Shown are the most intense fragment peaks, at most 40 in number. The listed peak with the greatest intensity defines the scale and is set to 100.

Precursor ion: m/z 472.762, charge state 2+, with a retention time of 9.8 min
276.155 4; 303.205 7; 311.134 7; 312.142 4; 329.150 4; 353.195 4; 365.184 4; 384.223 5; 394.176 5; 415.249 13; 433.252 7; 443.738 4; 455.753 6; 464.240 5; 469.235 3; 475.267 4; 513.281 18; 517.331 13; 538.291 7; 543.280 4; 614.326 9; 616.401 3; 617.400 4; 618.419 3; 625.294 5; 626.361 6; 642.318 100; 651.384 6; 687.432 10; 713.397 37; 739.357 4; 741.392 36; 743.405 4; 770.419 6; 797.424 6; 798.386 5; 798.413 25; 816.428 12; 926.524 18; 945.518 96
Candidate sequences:
1) DRLQEVGK (0.99)
Formula: C39H69N13O14 | Monoisotopic mass: 943.5087 Da | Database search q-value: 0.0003 | Neutral mass: 943.509 Da | Order not shown by the fragments: R2-Q4
Peak assignments:
m/z 303.205: y3
m/z 415.249: y7^2
m/z 513.281: b4
m/z 543.280: y5-17
m/z 614.326: a5
m/z 625.294: b5-17
m/z 642.318: b5
m/z 713.397: a6
m/z 741.392: b6
m/z 770.419: a7
m/z 798.413: b7

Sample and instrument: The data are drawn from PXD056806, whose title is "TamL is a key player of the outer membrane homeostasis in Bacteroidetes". The biological source of the sample is Flavobacterium johnsoniae. Recorded for this sample: medium: CYE medium. Protease used: trypsin. Analysis was carried out on timsTOF Pro.